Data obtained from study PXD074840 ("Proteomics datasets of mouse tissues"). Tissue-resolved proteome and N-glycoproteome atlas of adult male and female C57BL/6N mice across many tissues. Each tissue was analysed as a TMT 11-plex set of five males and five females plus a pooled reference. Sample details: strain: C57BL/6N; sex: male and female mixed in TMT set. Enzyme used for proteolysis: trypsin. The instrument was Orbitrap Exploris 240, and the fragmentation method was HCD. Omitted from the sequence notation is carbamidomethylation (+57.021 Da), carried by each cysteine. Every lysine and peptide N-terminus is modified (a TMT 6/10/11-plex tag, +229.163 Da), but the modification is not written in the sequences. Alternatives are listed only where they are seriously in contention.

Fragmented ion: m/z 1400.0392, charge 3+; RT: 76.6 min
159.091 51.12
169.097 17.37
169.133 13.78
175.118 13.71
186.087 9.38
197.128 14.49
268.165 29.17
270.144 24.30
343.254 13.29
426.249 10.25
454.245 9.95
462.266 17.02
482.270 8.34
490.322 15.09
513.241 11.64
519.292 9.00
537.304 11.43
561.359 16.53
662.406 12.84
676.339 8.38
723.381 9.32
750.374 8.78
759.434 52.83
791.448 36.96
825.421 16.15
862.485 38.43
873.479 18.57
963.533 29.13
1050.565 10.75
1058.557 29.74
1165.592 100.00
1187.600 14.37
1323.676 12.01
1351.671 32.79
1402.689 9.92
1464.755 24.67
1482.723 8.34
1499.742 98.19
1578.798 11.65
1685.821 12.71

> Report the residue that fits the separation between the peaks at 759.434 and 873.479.
Peak-to-peak difference 114.045; matches asparagine (N), residue mass 114.043.

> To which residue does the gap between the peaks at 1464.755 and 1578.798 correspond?
The separation is 114.043, consistent with asparagine (N) at residue mass 114.043.

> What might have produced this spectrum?
LFATEATSDWLNANNVPATPVAWPSQEGQNPSLSSIR - 0.99

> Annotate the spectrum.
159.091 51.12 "immonium W"
169.097 17.37 "int. PA"
169.133 13.78 "int. VP-28"
175.118 13.71 "y1"
186.087 9.38 "int. NA"
197.128 14.49 "int. VP"
268.165 29.17 "int. VPA"
270.144 24.30 "int. PAT"
343.254 13.29 "b1"
426.249 10.25 "unassigned"
454.245 9.95 "int. PVAW"
462.266 17.02 "y4"
482.270 8.34 "unassigned"
490.322 15.09 "b2"
513.241 11.64 "unassigned"
519.292 9.00 "unassigned"
537.304 11.43 "int. PATPVA"
561.359 16.53 "b3"
662.406 12.84 "b4"
676.339 8.38 "unassigned"
723.381 9.32 "unassigned"
750.374 8.78 "y14^2"
759.434 52.83 "y7"
791.448 36.96 "b5"
825.421 16.15 "unassigned"
862.485 38.43 "b6"
873.479 18.57 "y8"
963.533 29.13 "b7"
1050.565 10.75 "b8"
1058.557 29.74 "y10"
1165.592 100.00 "b9"
1187.600 14.37 "y11"
1323.676 12.01 "a10"
1351.671 32.79 "b10"
1402.689 9.92 "y13"
1464.755 24.67 "b11"
1482.723 8.34 "y14-17"
1499.742 98.19 "y14"
1578.798 11.65 "b12"
1685.821 12.71 "y15"